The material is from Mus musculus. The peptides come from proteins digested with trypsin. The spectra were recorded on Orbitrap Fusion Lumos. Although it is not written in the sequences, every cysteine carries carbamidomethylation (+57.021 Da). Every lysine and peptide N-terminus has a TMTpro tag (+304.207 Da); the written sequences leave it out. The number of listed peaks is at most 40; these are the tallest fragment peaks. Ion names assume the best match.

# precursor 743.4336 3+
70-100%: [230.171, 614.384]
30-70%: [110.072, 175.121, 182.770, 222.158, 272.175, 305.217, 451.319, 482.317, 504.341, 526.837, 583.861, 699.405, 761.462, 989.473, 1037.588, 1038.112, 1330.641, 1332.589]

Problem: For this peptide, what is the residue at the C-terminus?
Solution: It is lysine (K).

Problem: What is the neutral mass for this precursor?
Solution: 2227.279 Da, found by subtracting 1.00728 from the m/z and multiplying the difference by 3.

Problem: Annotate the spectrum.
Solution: y1 (451.319), y2 (614.384), y3 (761.462), b4^2+ (526.837), b5^2+ (583.861), tag ion (305.217)

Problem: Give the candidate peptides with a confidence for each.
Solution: LKSDNTEAFYK (99%)

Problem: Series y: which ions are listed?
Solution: y1, y2 and y3.

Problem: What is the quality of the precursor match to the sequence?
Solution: Against the calculated m/z of 743.4296, the error is +5.4 ppm.